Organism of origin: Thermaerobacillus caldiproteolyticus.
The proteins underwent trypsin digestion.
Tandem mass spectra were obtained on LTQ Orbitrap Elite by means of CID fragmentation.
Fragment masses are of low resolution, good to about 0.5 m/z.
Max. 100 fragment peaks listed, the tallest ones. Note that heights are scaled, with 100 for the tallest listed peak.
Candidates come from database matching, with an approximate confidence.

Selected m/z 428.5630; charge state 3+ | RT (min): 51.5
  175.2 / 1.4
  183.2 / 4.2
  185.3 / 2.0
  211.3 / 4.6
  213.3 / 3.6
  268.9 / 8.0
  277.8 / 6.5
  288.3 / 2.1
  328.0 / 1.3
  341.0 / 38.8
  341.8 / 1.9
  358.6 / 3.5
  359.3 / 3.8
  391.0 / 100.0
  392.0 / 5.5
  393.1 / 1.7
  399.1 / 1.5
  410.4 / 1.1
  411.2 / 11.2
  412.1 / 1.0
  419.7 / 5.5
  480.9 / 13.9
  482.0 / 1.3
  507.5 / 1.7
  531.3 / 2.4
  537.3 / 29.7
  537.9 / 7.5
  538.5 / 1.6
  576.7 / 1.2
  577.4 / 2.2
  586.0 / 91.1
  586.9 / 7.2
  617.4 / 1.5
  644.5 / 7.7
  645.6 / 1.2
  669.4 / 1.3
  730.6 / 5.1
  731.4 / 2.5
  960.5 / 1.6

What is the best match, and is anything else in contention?
1. IPIYQDEHLR (confidence 99%)

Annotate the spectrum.
183.2 a2, 211.3 b2, 213.3 y3²⁺, 277.8 y4²⁺, 288.3 y2, 391.0 y9³⁺, 480.9 y7²⁺, 537.3 y8²⁺ or y4-NH3, 586.0 y9²⁺, 730.6 b6, 731.4 b6 iso1, 960.5 y7

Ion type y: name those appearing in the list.
y2, y3, y4, y7 and y9.

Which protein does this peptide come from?
Putative phosphoglycerate mutase (HNR31_002015, A0A7V9Z712), residues 72 to 81.